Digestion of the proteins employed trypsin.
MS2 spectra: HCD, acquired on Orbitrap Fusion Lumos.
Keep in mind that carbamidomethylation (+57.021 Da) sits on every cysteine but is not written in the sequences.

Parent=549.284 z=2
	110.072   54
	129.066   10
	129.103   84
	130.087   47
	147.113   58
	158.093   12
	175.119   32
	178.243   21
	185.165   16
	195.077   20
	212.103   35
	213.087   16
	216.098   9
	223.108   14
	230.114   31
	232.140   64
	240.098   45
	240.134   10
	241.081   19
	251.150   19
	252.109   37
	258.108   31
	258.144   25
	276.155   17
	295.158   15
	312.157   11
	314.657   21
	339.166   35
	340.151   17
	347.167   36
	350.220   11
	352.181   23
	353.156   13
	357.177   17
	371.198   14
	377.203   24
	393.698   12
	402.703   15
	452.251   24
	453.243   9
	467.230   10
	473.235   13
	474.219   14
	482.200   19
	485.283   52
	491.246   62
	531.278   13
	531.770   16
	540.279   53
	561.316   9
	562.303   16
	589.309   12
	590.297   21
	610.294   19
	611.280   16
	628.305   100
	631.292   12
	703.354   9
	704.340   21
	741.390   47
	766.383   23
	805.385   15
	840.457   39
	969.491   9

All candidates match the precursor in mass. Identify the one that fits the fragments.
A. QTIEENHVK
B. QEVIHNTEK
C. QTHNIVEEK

Choose B, QEVIHNTEK. The matched b and y ions number 3 for A, 12 for B and 4 for C.

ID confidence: very strong
Identified fragments:
110.072,imm. H
129.103,y1-H2O
130.087,y1-NH3
147.113,y1
216.098,int NT
230.114,a2
240.098,b2-H2O
241.081,b2-NH3
251.150,int IH
252.109,int HN
258.108,b2
258.144,y2-H2O
276.155,y2
295.158,b5-H2O^2
314.657,y5^2
339.166,b3-H2O
340.151,b3-NH3
350.220,int VIH
352.181,b6-H2O^2
353.156,int HNT
357.177,b3
371.198,y6^2
377.203,y3
402.703,b7-H2O^2
452.251,b4-H2O
467.230,b8-H2O^2
473.235,y4-H2O
474.219,y4-NH3
482.200,int HNTE
491.246,y4
540.279,parent-H2O^2
589.309,b5-H2O
590.297,b5-NH3
610.294,y5-H2O
611.280,y5-NH3
628.305,y5
703.354,b6-H2O
704.340,b6-NH3
741.390,y6
805.385,b7-NH3
840.457,y7
969.491,y8